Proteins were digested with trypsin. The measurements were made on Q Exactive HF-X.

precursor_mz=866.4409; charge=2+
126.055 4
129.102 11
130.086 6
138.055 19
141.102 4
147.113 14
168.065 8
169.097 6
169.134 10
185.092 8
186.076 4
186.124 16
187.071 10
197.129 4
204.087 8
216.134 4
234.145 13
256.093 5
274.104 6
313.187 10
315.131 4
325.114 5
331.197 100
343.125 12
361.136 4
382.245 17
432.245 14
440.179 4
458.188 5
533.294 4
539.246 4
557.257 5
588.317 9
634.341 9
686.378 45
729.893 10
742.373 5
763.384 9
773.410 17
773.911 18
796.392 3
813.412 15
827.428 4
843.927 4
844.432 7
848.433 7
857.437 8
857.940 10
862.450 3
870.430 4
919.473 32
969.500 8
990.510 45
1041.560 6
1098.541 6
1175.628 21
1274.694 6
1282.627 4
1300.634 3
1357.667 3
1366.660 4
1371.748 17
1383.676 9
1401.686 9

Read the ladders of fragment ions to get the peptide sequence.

Taking the precursor at m/z 866.4409 with its charge of 2+, we get a neutral mass of 1730.867 Da.

Beginning at water plus a proton (19.018), read the y ions from the C-terminus:
y1 147.113: +128.095 = K
y2 234.145: +87.032 = S
y3 331.197: +97.052 = P
y4 432.245: +101.048 = T
y5 533.294: +101.049 = T
y6 634.341: +101.047 = T
y7 763.384: +129.043 = E
y8 862.450: +99.066 = V
y9 919.473: +57.023 = G
y10 990.510: +71.037 = A
y11 1175.628: +185.118 = K(+57.02)
y12 1274.694: +99.066 = V
y13 1371.748: +97.054 = P
Delta (MH+ - last y): 360.13 = an unresolved gap

From the N-terminus, the b series, with one proton (1.007) as its origin:
b? 187.071: +186.064 = a gap, perhaps W, or A + D, or E + G
b? 274.104: +87.033 = S
b? 361.136: +87.032 = S
b? 458.188: +97.052 = P
b? 557.257: +99.069 = V
b? 742.373: +185.116 = K(+57.02)
b? 813.412: +71.039 = A
b? 870.430: +57.018 = G
b? 969.500: +99.070 = V
b? 1098.541: +129.041 = E
b? 1300.634: +202.093 = a gap, perhaps A + M, or T + T
b? 1401.686: +101.052 = T
From: last b ion; to: whole peptide (MH+ - H2O); difference: 312.18 = an unresolved gap

Putting the steps together: [gap 186.064]SSPVK[+57.0215]AGVETTTPSK. This is not a full sequence.

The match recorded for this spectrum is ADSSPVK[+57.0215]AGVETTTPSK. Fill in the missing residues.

186.064 = AD (calculated 186.064)
Calculated mass 1730.869 Da; observed 1730.867 Da.

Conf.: highly likely
Peaks accounted for: 147.113 y1; 234.145 y2; 331.197 y3; 432.245 y4; 533.294 y5; 634.341 y6; 763.384 y7; 862.450 y8; 919.473 y9; 990.510 y10; 1175.628 y11; 588.317 y11^2; 1274.694 y12; 1371.748 y13; 686.378 y13^2; 729.893 y14^2; 773.410 y15^2; 187.071 b2; 274.104 b3; 361.136 b4; 458.188 b5; 557.257 b6; 742.373 b7; 813.412 b8; 870.430 b9; 969.500 b10; 1098.541 b11; 1300.634 b13; 1401.686 b14; 129.102 y1-H2O; 130.086 y1-NH3; 216.134 y2-H2O; 313.187 y3-H2O; 256.093 b3-H2O; 343.125 b4-H2O; 440.179 b5-H2O; 539.246 b6-H2O; 1282.627 b13-H2O; 1383.676 b14-H2O; 857.437 precursor-H2O^2; 169.134 PV-CO internal; 185.092 SP internal; 197.129 PV internal; 382.245 PVK[+57.0215] internal; 773.911 y15^2 isotope; 857.940 precursor-H2O^2 isotope